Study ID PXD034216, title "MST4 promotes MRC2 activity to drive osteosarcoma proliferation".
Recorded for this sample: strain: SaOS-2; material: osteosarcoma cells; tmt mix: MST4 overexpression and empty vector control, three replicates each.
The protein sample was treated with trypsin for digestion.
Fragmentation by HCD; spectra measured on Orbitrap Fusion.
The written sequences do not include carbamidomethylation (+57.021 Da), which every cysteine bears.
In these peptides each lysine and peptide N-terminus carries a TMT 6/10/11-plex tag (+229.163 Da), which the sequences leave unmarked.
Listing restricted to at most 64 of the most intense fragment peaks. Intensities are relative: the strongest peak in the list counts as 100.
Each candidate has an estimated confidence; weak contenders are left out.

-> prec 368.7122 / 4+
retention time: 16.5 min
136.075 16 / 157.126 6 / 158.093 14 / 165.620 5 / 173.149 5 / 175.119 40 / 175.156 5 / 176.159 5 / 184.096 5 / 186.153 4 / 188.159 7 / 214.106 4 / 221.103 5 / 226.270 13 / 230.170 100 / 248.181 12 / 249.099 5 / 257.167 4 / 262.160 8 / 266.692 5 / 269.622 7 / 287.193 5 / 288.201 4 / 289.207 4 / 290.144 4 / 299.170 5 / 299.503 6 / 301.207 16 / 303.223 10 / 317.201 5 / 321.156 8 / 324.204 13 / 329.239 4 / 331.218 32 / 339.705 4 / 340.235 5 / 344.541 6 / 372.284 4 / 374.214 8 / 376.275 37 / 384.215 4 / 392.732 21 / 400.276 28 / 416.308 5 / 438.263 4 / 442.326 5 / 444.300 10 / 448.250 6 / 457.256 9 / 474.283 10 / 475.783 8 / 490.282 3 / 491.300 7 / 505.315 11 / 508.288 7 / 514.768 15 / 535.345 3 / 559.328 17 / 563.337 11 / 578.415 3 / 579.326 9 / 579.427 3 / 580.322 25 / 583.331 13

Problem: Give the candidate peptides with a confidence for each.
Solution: {"TLDEHRDK": "almost certain, 99%"}

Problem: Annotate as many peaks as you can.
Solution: 376.275: y1, 491.300: y2, 324.204: y3++, 392.732: y4++, 262.160: y4+++, 457.256: y5++, 514.768: y6++, 331.218: b1, 444.300: b2, 559.328: b3, 384.215: y4-NH3++, 448.250: y5-H2O++, 303.223: a1, 416.308: a2, 230.170: cleaved tag

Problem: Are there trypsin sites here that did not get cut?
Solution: 1, C-terminal to R6.

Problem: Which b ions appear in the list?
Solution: b1, b2 and b3.